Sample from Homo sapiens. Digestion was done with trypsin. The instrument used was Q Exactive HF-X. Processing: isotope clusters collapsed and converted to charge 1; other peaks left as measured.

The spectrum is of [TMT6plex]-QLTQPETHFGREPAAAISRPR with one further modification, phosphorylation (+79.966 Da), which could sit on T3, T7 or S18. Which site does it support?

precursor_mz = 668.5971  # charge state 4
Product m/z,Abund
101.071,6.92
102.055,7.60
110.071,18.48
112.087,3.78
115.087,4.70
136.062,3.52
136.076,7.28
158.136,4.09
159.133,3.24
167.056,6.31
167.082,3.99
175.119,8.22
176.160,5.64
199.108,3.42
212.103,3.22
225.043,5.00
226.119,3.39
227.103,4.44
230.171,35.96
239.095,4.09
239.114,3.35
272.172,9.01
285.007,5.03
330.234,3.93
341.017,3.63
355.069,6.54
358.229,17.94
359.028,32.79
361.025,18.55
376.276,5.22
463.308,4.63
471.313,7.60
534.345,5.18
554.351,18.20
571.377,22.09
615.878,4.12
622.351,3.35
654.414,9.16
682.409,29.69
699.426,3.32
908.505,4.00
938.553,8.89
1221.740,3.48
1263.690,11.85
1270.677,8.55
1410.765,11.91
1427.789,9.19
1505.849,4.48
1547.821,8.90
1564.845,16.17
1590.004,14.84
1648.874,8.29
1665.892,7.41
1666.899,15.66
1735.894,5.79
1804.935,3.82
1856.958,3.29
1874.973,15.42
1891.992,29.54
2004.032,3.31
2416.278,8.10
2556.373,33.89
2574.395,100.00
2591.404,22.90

Site: T3. Peptide: [TMT6plex]-QLT[Phospho]QPETHFGREPAAAISRPR. The modification must be on T3, not on T7, to fit y15 at 1665.892 and y17 at 1891.992. A fit to y13 at 1427.789, y14 at 1564.845 and y17 at 1891.992 is obtained with T3 and not with S18.

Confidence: near certain
Peaks accounted for: 175.12 is y1, 272.17 is y2, 699.43 is y6, 938.55 is y9, 1427.79 is y13, 1564.85 is y14, 1665.89 is y15, 1891.99 is y17, 358.23 is b1, 471.31 is b2, 1263.69 is y12-NH3, 1410.77 is y13-NH3, 1547.82 is y14-NH3, 1648.87 is y15-NH3, 554.35 is b3-H3PO4, 682.41 is b4-H3PO4, 908.51 is b6-H3PO4, 1874.97 is b15-H3PO4, 330.23 is a1, 101.07 is immonium Q, 102.06 is immonium E, 110.07 is immonium H, 112.09 is immonium R-NH3, 230.17 is whole tag